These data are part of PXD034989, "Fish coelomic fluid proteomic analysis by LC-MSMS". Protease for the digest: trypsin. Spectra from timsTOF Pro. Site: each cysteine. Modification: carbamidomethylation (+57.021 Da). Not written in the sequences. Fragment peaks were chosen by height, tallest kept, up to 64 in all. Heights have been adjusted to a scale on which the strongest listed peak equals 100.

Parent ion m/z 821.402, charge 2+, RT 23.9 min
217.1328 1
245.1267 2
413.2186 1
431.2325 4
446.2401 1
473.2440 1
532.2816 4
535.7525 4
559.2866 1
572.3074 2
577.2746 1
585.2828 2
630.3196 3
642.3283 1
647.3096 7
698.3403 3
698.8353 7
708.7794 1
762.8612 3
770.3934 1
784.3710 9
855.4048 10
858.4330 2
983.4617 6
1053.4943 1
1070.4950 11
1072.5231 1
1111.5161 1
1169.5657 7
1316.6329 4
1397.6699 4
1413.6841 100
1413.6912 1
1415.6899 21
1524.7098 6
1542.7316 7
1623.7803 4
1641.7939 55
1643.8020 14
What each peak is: 431.23 -> y(4); 532.28 -> y(5) +T; 647.31 -> y(6) +D; 784.37 -> y(7) +H; 855.40 -> y(8) +A; 983.46 -> y(9) +Q; 1070.50 -> y(10) +S; 535.75 -> y(10)^2+; 1169.57 -> y(11) +V; 585.28 -> y(11)^2+; 1316.63 -> y(12) +F; 1413.68 -> y(13) +P; 1542.73 -> y(14) +E; 473.24 -> b(4); 572.31 -> b(5) +V; 858.43 -> b(8) +SQA; 698.34 -> y(13)-H2O^2+; 698.84 -> y(13)-NH3^2+; 1524.71 -> y(14)-H2O; 762.86 -> y(14)-H2O^2+; 1641.79 -> precursor; 217.13 -> internal PF-CO; 245.13 -> internal PF; 559.29 -> internal PFVSQ; 630.32 -> internal PFVSQA
Interpretation: VEPFVSQAHDTAGQR 0.99
Formula: C70H108N22O24 | Intensity explained: 82% | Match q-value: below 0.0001 | Neutral mass: 1640.789 Da | Order taken from the database: A12-R15